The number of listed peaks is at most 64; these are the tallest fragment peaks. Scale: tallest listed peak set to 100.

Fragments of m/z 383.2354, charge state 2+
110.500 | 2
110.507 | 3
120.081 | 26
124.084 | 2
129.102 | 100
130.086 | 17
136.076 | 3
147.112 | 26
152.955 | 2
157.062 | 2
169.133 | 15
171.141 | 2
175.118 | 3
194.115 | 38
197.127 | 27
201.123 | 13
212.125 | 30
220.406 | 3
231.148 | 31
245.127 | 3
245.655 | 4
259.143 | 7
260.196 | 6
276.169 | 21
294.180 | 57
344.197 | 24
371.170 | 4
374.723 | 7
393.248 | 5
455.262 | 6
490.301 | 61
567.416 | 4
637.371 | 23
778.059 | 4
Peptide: KFPVFK, confident
Mods: none | Elemental formula: C40H60N8O7 | Theoretical neutral mass: 764.4585 Da | Error: -2.9 ppm | Intensity explained: 74% | Bond coverage: 5 of 5 | Organism: Homo sapiens | Neutral mass: 764.456 Da
Peak identities: 147.112 -> y1 +K, 294.180 -> y2 +F, 393.248 -> y3 +V, 490.301 -> y4 +P, 245.655 -> y4^2, 637.371 -> y5 +F, 276.169 -> b2 +KF, 129.102 -> y1-H2O, 130.086 -> y1-NH3, 259.143 -> b2-NH3, 455.262 -> b4-NH3, 374.723 -> prec-NH3^2, 169.133 -> int PV-CO, 197.127 -> int PV, 245.127 -> int FP, 344.197 -> int FPV, 120.081 -> immonium F

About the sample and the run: The sample under study is from Homo sapiens. The sample was digested using trypsin. The data were collected using HCD fragmentation.